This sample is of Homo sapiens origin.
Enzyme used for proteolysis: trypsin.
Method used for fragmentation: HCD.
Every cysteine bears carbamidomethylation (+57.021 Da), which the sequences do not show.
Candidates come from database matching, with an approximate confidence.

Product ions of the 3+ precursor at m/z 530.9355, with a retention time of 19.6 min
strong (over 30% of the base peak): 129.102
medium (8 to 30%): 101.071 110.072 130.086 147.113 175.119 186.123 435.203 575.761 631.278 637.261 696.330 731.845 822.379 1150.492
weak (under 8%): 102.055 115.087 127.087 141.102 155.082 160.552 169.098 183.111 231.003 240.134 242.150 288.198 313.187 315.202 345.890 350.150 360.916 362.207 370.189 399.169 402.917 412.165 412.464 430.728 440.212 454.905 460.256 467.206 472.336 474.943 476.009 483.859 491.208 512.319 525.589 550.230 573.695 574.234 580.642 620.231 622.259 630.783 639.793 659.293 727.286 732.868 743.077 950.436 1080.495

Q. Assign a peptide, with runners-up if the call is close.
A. KALQAEQGKSDMER
Confidence: 99%

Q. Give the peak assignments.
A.
mz,ion
101.071,imm(Q)
102.055,imm(E)
175.119,y(1)
183.111,b(2)-NH3
313.187,internal ALQ
435.203,y(3)
467.206,y(8)-NH3²⁺
512.319,b(5)
550.230,y(4)
575.761,y(10)²⁺
620.231,y(5)-NH3
630.783,y(11)-H2O²⁺
631.278,y(11)-NH3²⁺
637.261,y(5)
639.793,y(11)²⁺
696.330,y(12)²⁺
731.845,y(13)²⁺
822.379,y(7)
950.436,y(8)

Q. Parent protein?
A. Axonemal dynein light intermediate polypeptide 1 (DNALI1, O14645), residues 178 to 191.

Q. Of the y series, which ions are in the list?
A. y1, y3, y4, y5, y7, y8, y10, y11, y12 and y13.

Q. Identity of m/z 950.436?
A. Identity of m/z 950.436: y(8) - the last 8 residues (QGKSDMER), charge 1+.

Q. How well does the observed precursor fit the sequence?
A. That is an error of +1.0 ppm, since the calculated m/z is 530.9350.